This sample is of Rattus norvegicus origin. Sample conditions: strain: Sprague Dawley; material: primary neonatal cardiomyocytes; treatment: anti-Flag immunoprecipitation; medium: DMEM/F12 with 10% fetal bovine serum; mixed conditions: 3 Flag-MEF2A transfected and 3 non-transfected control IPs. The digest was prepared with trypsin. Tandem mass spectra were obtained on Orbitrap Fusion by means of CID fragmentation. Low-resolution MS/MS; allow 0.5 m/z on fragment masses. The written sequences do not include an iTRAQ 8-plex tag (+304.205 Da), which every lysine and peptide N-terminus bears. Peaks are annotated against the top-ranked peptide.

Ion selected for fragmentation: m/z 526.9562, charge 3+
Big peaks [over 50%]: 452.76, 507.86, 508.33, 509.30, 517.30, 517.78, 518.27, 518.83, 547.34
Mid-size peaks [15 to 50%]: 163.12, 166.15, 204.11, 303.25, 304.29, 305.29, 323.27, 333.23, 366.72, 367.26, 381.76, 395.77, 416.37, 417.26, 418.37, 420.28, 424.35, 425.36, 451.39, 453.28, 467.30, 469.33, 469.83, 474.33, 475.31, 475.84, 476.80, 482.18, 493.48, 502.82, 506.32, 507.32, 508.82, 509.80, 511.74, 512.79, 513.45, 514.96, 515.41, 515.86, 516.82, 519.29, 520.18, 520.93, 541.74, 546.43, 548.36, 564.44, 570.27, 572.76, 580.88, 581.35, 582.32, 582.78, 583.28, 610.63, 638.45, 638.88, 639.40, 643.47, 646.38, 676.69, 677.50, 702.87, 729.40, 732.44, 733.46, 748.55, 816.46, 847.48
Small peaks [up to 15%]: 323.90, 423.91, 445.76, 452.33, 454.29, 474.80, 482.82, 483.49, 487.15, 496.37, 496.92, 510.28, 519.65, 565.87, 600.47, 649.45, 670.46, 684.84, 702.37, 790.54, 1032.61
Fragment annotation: 303.25 -> y2+, 367.26 -> y6++, 395.77 -> y7++, 416.37 -> y3+, 418.37 -> b1+, 423.91 -> b6++, 467.30 -> b7++, 507.86 -> b8-H2O++, 516.82 -> b8++, 518.27 -> a2+, 546.43 -> b2+, 547.34 -> y4+, 548.36 -> y4+ M+1, 581.35 -> y11++, 582.32 -> b9++, 638.88 -> b10++, 643.47 -> b3-H2O+, 646.38 -> y5+, 732.44 -> b4+, 790.54 -> y7+, 847.48 -> y8+, 1032.61 -> b8+
Possible peptides:
* IQN[Deamidated]AGGSVMIQR (confidence 95%)
Modifications: deamidation on N3
Error: -2.2 ppm
Backbone bonds with an ion: 9 of 11
Residues the ladder does not order: N3-A4, Q11-R12